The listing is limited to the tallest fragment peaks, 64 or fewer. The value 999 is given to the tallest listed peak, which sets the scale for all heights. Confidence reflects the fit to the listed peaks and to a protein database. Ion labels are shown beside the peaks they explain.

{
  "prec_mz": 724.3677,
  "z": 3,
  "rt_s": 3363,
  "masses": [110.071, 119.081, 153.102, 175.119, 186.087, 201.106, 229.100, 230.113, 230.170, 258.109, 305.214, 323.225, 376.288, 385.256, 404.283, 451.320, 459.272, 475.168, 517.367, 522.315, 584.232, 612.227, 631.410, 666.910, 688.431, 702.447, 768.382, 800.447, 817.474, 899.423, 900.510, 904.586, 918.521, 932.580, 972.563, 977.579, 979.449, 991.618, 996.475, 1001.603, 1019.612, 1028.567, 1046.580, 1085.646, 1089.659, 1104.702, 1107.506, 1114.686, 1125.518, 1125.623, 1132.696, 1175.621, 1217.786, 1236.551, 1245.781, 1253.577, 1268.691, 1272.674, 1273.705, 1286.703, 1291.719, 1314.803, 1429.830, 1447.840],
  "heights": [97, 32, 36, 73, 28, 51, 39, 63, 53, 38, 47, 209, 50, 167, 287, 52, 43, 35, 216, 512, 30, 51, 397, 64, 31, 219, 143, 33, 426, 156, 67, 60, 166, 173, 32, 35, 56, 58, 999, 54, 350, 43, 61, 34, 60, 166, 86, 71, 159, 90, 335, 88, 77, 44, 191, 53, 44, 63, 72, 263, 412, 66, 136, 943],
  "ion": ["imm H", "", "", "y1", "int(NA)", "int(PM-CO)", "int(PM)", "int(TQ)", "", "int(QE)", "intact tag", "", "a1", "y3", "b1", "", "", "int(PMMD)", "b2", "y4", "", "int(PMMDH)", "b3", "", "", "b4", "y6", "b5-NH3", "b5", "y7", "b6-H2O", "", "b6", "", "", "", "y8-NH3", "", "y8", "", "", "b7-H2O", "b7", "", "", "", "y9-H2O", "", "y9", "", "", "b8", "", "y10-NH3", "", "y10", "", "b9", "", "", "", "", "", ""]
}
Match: [TMTpro]-VLNADTQEPMMDHPLR
Match confidence: almost certain, 99%
Mods: a TMTpro tag on the N-terminus; Molecular formula: C86[13C]7H152N24[15N]2O29S2; Bonds covered: 13 of 15; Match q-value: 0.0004; Protein: Amyloid-beta A4 precursor protein-binding family A member 1 (Apba1, O35430); Order not fixed by the main ion series: M11-D12, P14-L15

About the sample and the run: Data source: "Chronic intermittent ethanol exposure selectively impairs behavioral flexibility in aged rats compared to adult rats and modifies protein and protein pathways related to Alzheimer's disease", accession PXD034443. The biological material was derived from Rattus norvegicus. Sample details: material: hippocampus; time: young adult (8 weeks old at start); tmt mix: ethanol gavage and water gavage rats; fraction: 20. Cleaved with trypsin. Acquisition instrument: Q Exactive HF.